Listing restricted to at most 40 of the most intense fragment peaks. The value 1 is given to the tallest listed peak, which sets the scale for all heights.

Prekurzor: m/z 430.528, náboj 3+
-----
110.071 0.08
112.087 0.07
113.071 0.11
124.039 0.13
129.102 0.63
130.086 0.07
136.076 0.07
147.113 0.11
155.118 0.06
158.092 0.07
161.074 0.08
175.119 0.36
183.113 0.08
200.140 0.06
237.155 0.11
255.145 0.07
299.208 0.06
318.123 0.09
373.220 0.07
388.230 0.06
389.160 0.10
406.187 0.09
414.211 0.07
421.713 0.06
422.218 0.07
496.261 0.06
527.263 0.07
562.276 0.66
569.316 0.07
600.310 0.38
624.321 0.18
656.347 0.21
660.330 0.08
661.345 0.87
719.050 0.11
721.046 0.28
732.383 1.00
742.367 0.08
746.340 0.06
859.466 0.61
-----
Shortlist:
* GM[+15.9949]YSNPPSHGAR	0.90
Mods: oxidation on M2 | Chemical formula: C53H80N18O18S | Calculated monoisotopic mass: 1288.5619 Da | Intensity explained: 12% | From protein: aspartate transaminase (g.39573, A0A1B6EL05) | Protein positions: 70-81 | Precursor neutral mass: 1288.562 Da | Order not fixed by the main ion series: G1-P6, S8-A11
Peak annotations: 175.119 [y1]; 624.321 [y6]; 110.071 [imm H]; 158.092 [y1-NH3]; 136.076 [imm Y]; 527.263 [y5]; 112.087 [imm R-NH3]
Apparently also in the isolation window: KAVGVAC[+57.0215]R, charge 2, m/z 430.74; its peaks: 200.140 [b2]; 299.208 [b3]; 406.187 [y3]; 562.276 [y5]; 661.345 [y6]; 732.383 [y7]

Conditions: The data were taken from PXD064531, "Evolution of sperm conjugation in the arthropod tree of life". The study traces how sperm conjugation evolved across arthropods and uses comparative proteomics of spermatostyles (sperm conjugate structures) from true bugs to test for molecular convergence with beetles. Spermatostyles pooled from several males were prepared in two replicate samples per species, each split into four gel slices. Proteins were subjected to digestion with trypsin. MS instrument: Orbitrap Fusion Lumos.